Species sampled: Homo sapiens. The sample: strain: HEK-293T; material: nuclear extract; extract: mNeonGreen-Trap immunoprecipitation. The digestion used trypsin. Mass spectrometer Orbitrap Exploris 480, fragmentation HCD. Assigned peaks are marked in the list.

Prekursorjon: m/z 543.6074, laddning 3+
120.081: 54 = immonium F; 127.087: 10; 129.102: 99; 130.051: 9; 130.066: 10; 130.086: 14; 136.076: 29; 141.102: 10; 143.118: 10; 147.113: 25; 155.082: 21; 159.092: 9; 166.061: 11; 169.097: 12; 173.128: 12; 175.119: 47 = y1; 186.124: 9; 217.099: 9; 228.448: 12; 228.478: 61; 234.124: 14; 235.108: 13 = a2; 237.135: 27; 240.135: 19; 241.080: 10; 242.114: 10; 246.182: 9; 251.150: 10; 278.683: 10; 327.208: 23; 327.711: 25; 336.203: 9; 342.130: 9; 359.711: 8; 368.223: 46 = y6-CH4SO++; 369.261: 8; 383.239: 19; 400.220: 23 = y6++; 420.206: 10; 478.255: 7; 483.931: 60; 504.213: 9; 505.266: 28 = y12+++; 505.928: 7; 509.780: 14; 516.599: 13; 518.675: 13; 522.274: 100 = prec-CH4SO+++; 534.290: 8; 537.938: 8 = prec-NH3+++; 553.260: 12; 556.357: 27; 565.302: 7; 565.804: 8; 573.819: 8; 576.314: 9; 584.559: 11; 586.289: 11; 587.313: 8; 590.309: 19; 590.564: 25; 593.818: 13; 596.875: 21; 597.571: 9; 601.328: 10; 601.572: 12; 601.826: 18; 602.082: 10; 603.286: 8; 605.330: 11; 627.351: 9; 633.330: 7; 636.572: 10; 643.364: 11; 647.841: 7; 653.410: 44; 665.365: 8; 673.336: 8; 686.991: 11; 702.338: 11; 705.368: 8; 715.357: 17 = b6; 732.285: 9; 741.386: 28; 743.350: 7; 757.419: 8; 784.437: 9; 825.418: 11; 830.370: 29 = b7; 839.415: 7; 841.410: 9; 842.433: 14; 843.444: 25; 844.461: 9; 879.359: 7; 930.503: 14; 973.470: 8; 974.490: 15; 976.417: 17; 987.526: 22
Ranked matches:
- DFRQPADLAM[Oxidation]HRR - 90%
Calculated mass: 1627.8001 Da | Precursor mass error: +0.1 ppm | Bond coverage: 4 of 12 | Protein match: Zinc finger protein 668 (ZNF668, Q96K58) | Residues: 316-328 | Precursor neutral mass: 1627.800 Da